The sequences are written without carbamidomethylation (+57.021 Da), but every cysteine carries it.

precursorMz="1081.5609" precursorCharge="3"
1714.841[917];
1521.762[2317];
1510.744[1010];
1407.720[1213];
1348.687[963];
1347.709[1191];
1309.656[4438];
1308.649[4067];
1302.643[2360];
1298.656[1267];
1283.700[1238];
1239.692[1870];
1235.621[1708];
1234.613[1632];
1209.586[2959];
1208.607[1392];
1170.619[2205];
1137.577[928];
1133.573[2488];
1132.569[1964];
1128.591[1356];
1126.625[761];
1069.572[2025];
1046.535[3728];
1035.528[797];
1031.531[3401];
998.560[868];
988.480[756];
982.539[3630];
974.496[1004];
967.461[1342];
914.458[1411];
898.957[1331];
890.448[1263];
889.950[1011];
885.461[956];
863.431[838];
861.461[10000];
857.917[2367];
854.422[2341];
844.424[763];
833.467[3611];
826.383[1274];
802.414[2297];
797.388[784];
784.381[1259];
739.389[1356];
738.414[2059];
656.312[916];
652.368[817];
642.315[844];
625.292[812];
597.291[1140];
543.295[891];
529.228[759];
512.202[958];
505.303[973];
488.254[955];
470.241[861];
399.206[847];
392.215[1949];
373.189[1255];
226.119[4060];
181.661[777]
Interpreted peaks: y8 (802.41); y10 (1046.54); y11 (1133.57); y12 (1234.61); y13 (1347.71); b2 (226.12); b3 (373.19); b5 (543.30); b11 (1137.58); b12 (1208.61); b13 (1309.66); b15++ (739.39); b17++ (863.43); b18++ (898.96); b27++ (1348.69); y8-CH4SO (738.41); y10-CH4SO (982.54); y11-CH4SO (1069.57); y12-CH4SO (1170.62); y13-CH4SO (1283.70); b17-H2O++ (854.42); b18-H2O++ (889.95); b18-NH3++ (890.45); int. PAFTA (488.25); y12 M+1 (1235.62)
First choice: PQFGLGELSAHATPAFTAVLTSPFPASGM[+15.9949]PVK [60%]; or PQFGLGELSAHATPAFTAVLTSPFPASGMP[+15.9949]VK [20%]; or PQFGLGELSAHATPAFTAVLTSPFP[+15.9949]ASGMPVK [10%]
The fragments leave the site open.

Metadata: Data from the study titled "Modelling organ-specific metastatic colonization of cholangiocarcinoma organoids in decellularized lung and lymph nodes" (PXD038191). The sample is from Homo sapiens. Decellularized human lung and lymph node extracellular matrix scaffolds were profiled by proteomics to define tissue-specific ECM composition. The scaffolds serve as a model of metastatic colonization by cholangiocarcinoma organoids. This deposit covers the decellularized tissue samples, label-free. Protease used: trypsin. Instrument: Orbitrap Fusion Lumos (fragmentation by HCD).